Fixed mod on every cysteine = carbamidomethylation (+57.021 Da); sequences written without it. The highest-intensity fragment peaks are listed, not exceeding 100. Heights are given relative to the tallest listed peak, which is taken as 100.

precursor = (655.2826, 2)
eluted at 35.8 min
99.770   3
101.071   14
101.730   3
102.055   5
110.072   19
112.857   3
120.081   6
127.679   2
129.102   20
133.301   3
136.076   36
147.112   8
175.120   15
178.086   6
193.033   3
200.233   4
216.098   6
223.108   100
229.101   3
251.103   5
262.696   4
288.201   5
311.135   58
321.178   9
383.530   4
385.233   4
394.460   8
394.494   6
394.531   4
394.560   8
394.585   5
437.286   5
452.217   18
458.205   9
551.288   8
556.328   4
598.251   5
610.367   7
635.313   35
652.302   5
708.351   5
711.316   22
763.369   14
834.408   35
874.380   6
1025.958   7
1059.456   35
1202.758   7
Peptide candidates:
- SYGGAYCVMSSK (confident)
Chemical formula: C55H84N14O19S2
Calculated mass: 1308.5479 Da
Mass error: +2.1 ppm
Order not fixed by the main ion series: S1-Y2, G3-A5
Labelled peaks: 129.102 (y1-H2O) | 136.076 (Y immonium) | 147.112 (y1) | 223.108 (a2) | 251.103 (b2) | 321.178 (y3) | 452.217 (y4) | 551.288 (y5) | 711.316 (y6) | 874.380 (y7) | 1059.456 (y10)

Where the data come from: In terms of species, the sample is from Schistosoma mansoni. Digestion enzyme: trypsin.